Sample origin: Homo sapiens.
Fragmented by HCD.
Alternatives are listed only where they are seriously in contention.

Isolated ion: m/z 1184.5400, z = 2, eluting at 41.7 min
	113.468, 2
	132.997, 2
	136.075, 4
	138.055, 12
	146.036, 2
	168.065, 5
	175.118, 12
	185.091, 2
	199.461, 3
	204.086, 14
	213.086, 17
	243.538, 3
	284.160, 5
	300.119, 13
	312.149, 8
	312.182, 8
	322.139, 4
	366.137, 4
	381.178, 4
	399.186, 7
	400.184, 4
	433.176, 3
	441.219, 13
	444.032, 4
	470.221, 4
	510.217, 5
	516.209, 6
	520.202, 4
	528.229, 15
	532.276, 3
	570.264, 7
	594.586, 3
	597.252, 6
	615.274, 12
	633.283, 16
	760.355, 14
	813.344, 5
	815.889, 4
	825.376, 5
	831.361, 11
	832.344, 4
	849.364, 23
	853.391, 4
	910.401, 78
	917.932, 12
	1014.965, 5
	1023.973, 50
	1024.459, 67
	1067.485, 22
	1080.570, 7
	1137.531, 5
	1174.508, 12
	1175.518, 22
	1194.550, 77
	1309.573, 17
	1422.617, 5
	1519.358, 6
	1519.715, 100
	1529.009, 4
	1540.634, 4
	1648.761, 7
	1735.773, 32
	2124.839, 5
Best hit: YASPDVSEPIDGLNPNEEEHR
ID confidence: 0.99
Competing matches: none
Calculated mass: 2367.0615 Da
Cleavages seen: 16 of 20
Protein: Platelet glycoprotein 4 (CD36, P16671)
Precursor neutral mass: 2367.065 Da
Stretches of unproven order: Y1-A2, P4-D5, P9-I10, N16-E17
Fragment ions:
136.075  imm. Y
175.118  y1
185.091  SP internal
213.086  PD internal
300.119  SPD internal
312.182  y2
322.139  b3
399.186  SPDV internal
400.184  DGLN internal
441.219  y3
516.209  b5-H2O
528.229  PDVSE internal
570.264  y4
615.274  b6-H2O
633.283  b6
760.355  y13++
813.344  y6
815.889  y14-H2O++
831.361  b8-H2O
849.364  b8
910.401  y7
917.932  y16++
1014.965  y18-H2O++
1023.973  y18++
1024.459  y8
1067.485  y19++
1137.531  y9
1174.508  b11
1175.518  precursor-H2O++
1194.550  y10
1309.573  y11
1519.715  y13
1648.761  y14
1735.773  y15